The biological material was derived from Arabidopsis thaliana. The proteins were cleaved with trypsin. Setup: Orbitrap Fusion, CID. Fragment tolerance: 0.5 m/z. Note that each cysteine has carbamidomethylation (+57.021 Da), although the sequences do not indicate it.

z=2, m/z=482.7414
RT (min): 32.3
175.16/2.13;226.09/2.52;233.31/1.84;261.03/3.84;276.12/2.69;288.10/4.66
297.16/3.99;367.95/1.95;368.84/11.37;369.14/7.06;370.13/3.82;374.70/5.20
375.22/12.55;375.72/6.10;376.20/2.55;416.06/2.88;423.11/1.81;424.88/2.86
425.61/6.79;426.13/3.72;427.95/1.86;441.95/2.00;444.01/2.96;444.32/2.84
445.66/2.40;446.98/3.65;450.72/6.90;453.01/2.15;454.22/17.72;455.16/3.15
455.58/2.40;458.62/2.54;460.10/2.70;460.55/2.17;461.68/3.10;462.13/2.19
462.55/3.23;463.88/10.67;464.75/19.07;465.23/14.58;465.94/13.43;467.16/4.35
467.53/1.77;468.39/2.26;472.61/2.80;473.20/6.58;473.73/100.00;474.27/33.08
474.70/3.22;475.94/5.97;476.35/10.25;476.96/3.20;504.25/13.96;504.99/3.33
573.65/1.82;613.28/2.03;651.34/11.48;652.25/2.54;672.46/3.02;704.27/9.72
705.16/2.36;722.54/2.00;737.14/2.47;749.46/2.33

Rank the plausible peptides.
QNAFEVEK
Certainty: 0.98
Could also be: nothing close

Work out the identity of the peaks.
276.12 [y2+]; 375.22 [y3+]; 504.25 [y4+]; 651.34 [y5+]; 704.27 [y6-H2O+]; 226.09 [b2-NH3+]; 297.16 [b3-NH3+]; 473.73 [precursor-H2O++]; 652.25 [y5+ iso1]; 705.16 [y6-H2O+ iso1]

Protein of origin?
Nuclear pore complex protein NUP1 (NUP1, Q9CAF4), residues 572 to 579; number of other genes with the same peptide: 2.